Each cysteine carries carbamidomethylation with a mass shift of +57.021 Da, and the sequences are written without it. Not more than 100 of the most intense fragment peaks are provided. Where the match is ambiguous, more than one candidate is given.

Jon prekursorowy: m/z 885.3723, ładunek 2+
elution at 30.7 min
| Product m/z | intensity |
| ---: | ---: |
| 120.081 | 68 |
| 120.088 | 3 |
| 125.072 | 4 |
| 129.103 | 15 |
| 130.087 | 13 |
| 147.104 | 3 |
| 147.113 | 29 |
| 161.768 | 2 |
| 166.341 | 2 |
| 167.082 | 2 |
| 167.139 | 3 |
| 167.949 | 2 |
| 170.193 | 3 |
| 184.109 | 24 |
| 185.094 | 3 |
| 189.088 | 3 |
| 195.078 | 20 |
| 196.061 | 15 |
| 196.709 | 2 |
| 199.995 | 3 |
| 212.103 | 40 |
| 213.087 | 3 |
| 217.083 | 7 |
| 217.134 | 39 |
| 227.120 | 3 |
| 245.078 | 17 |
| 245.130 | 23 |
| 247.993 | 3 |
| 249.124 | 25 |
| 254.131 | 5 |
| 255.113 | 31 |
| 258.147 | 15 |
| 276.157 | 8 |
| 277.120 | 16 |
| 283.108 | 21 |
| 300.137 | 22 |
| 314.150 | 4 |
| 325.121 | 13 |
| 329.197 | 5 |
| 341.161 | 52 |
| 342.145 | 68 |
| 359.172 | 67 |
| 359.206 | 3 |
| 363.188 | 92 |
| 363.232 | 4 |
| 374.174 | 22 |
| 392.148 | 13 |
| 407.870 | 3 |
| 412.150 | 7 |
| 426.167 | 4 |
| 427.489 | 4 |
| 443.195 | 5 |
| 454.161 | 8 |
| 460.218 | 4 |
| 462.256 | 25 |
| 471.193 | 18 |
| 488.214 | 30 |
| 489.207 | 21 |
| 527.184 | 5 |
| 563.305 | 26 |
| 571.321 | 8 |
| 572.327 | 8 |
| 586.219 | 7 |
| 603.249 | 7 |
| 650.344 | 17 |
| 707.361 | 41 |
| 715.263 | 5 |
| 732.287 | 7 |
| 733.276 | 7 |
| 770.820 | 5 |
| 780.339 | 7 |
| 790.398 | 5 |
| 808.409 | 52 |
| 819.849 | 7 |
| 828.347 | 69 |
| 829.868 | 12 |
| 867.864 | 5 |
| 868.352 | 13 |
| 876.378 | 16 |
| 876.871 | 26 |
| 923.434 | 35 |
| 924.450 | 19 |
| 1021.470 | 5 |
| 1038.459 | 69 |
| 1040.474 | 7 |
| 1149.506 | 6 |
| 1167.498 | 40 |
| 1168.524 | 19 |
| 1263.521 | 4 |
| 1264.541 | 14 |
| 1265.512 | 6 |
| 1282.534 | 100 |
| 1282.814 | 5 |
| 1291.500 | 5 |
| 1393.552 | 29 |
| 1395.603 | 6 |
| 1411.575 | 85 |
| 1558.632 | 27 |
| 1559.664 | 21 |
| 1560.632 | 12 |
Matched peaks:
- 147.113: y1
- 276.157: y2
- 363.188: y3
- 462.256: y4
- 563.305: y5
- 650.344: y6
- 707.361: y7
- 808.409: y8
- 923.434: y9
- 1038.459: y10
- 1167.498: y11
- 1282.534: y12
- 1411.575: y13
- 1558.632: y14
- 828.347: y15 2+
- 212.103: b2
- 359.172: b3
- 488.214: b4
- 603.249: b5
- 732.287: b6
- 129.103: y1-H2O
- 130.087: y1-NH3
- 258.147: y2-H2O
- 790.398: y8-H2O
- 1149.506: y11-H2O
- 1265.512: y12-NH3
- 1393.552: y13-H2O
- 770.820: y14-H2O 2+
- 819.849: y15-NH3 2+
- 195.078: b2-NH3
- 341.161: b3-H2O
- 342.145: b3-NH3
- 471.193: b4-NH3
- 586.219: b5-NH3
- 715.263: b6-NH3
- 184.109: a2
- 460.218: a4
- 876.378: precursor-H2O 2+
- 876.871: precursor-NH3 2+
- 189.088: internal ST
- 217.083: internal DT
- 217.134: internal PF-CO
- 245.078: internal ED
- 245.130: internal PF
- 249.124: internal FE-CO
- 277.120: internal FE
- 374.174: internal PFE
- 392.148: internal FED
- 120.081: F immonium
Likeliest peptide: NPFEDEDDTGSTVSEK
Probability correct: 0.99
Measured neutral mass: 1768.730 Da
Order not shown by the fragments: none

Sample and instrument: The analysed material came from Homo sapiens. Acquired with HCD fragmentation.